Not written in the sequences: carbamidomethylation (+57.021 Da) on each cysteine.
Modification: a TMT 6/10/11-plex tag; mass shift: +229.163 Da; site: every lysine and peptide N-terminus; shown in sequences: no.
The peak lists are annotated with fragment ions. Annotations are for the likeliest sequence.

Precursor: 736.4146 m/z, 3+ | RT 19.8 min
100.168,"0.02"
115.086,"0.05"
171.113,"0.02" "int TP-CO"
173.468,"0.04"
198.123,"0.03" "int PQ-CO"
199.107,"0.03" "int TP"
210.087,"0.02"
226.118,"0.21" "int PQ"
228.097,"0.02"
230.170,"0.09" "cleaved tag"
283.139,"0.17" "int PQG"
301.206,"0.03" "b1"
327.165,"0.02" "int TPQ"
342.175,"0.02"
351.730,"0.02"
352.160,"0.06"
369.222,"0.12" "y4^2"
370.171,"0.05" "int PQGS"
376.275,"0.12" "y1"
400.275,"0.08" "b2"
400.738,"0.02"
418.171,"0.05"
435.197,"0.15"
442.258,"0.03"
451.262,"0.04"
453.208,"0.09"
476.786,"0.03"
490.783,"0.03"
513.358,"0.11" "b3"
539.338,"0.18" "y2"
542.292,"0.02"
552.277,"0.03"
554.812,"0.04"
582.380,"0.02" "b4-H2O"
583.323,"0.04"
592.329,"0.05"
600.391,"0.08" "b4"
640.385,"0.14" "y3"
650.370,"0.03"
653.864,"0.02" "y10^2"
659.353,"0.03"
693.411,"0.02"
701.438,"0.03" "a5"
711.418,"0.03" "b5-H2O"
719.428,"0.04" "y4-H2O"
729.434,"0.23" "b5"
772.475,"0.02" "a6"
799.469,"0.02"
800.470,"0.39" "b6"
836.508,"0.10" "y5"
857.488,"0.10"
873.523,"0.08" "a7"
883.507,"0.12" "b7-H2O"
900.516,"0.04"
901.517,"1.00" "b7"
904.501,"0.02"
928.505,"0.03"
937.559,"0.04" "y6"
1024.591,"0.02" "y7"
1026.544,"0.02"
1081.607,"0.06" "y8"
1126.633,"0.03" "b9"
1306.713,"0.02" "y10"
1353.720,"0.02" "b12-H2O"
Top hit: AVISEATPQGSTVPTYK
Estimated confidence: 99%
PTMs: only the fixed ones
Chemical formula: C93[13C]8H165N21[15N]2O31
Error: -1.4 ppm
Protein's organism: Chaetomium thermophilum
Residues the ladder does not order: P8-Q9

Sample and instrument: Taxon: Thermochaetoides thermophila. Experimental condition: strain: CGMCC 3.17990; material: mycelium; medium: CCM medium; time: 3 days growth; temperature: 30, 50 and 55 °C mixed in one TMT set; fraction: 8. The digesting enzyme was trypsin. Instrument and fragmentation method: Q Exactive Plus, HCD.